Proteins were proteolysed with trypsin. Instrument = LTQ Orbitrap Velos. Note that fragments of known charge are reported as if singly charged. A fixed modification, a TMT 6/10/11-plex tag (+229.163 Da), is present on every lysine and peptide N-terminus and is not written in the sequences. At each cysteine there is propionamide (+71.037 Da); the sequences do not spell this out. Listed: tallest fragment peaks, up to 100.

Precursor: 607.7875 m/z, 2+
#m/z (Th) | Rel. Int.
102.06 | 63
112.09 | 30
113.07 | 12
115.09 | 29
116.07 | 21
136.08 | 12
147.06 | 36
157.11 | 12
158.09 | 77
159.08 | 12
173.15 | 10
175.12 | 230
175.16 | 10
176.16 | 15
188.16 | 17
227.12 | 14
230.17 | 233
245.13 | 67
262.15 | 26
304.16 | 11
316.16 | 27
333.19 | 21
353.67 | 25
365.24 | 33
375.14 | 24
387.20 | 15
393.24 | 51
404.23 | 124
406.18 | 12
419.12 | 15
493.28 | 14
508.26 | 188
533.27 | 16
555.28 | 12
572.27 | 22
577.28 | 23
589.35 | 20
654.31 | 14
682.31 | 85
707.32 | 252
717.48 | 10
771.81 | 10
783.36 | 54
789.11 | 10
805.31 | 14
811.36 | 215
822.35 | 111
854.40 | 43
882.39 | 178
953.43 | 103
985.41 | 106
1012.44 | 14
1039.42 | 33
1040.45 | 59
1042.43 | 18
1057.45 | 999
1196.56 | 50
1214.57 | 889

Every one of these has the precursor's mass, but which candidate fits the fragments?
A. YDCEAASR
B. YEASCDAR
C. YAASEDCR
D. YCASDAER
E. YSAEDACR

Choice A, YDCEAASR.

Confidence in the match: confident
Ions assigned: 102.06 [Imm-E], 112.09 [Imm-R-NH3], 136.08 [Imm-Y], 157.11 [y1-H2O], 158.09 [y1-NH3], 175.12 [y1], 230.17 [cleaved tag], 245.13 [y2-NH3], 262.15 [y2], 316.16 [y3-NH3], 333.19 [y3], 365.24 [a1], 375.14 [internal-CEA], 387.20 [y4-NH3], 393.24 [b1], 404.23 [y4], 419.12 [internal-DCE], 508.26 [b2], 533.27 [y5], 654.31 [a3], 682.31 [b3], 707.32 [y6], 783.36 [a4], 811.36 [b4], 822.35 [y7], 854.40 [a5], 882.39 [b5], 953.43 [b6], 1040.45 [b7], 1214.57 [prec]